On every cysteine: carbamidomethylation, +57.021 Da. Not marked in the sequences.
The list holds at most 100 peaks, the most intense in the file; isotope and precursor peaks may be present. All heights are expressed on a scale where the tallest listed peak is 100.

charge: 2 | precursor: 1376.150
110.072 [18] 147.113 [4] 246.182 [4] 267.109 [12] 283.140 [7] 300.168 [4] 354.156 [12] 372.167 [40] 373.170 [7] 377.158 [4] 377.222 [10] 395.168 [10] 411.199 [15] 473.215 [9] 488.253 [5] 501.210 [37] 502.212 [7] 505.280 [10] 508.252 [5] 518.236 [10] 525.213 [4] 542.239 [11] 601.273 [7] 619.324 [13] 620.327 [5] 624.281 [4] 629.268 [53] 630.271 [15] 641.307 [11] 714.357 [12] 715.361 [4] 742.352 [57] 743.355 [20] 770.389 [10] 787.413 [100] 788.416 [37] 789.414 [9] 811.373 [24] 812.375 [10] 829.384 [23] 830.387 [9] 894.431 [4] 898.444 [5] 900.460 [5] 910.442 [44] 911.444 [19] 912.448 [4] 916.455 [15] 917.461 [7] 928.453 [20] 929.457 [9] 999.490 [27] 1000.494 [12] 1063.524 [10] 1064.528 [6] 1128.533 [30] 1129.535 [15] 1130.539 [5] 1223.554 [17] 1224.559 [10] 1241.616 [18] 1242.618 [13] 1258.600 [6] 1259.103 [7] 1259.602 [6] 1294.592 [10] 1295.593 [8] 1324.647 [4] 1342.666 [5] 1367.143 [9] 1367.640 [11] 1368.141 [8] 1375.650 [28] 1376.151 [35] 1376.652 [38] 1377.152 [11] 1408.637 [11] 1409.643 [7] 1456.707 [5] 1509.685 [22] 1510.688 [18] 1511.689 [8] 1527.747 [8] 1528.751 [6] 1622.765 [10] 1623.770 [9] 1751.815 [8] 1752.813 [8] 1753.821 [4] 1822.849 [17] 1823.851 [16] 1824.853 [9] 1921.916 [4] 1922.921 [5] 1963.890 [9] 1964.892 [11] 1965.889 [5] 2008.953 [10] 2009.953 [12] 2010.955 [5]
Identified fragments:
147.113: y1
246.182: y2
377.222: y3
505.280: y4
619.324: y5
787.413: y7
916.455: y8
1063.524: y9
1223.554: y10
1294.592: y11
1408.637: y12
1509.685: y13
1622.765: y14
1751.815: y15
1822.849: y16
1921.916: y17
2008.953: y18
1258.600: y22^2
372.167: b3
501.210: b4
629.268: b5
742.352: b6
829.384: b7
928.453: b8
999.490: b9
1128.533: b10
1241.616: b11
1342.666: b12
1456.707: b13
1527.747: b14
1963.890: b17
488.253: y4-NH3
770.389: y7-NH3
898.444: y8-H2O
354.156: b3-H2O
811.373: b7-H2O
910.442: b8-H2O
1324.647: b12-H2O
473.215: a4
601.273: a5
714.357: a6
900.460: a8
1367.143: p-NH3^2
1375.650: p^2
267.109: int HE
283.140: int PAN
377.158: int HEQ-H2O
395.168: int HEQ
411.199: int PANQ
508.252: int HEQL
542.239: int PANQM
641.307: int PANQMV
110.072: H immonium
373.170: b3 13C
502.212: b4 13C
620.327: y5 13C
630.271: b5 13C
715.361: a6 13C
743.355: b6 13C
788.416: y7 13C
789.414: y7 13C2
812.375: b7-H2O 13C
830.387: b7 13C
911.444: b8-H2O 13C
912.448: b8-H2O 13C2
917.461: y8 13C
929.457: b8 13C
1000.494: b9 13C
1064.528: y9 13C
1129.535: b10 13C
1130.539: b10 13C2
1224.559: y10 13C
1242.618: b11 13C
1259.103: y22^2 13C
1259.602: y22^2 13C2
1295.593: y11 13C
1367.640: p-NH3^2 13C
1368.141: p-NH3^2 13C2
1376.151: p^2 13C
1376.652: p^2 13C2
1377.152: p^2 13C3
1409.643: y12 13C
1510.688: y13 13C
1511.689: y13 13C2
1528.751: b14 13C
1623.770: y14 13C
1752.813: y15 13C
1753.821: y15 13C2
1823.851: y16 13C
1824.853: y16 13C2
1922.921: y17 13C
1964.892: b17 13C
1965.889: b17 13C2
2009.953: y18 13C
2010.955: y18 13C2
Candidate: AYHEQLSVAEITNACFEPANQMVK with an M+1 precursor
Assignment confidence: strong
Share of listed intensity explained: 98%
Measured neutral mass: 2750.285 Da (M+1 peak)
Residues whose order the peaks leave open: A1-Y2, P18-A19

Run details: Species of origin: Homo sapiens. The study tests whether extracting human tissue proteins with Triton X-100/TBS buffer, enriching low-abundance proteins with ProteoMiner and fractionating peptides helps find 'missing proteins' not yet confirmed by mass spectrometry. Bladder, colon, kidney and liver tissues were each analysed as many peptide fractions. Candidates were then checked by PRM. Conditions of this sample: material: kidney tissue; method: LC-MS/MS, Q Exactive HF. Proteins were cut into peptides with trypsin. Which fragmentation method? HCD.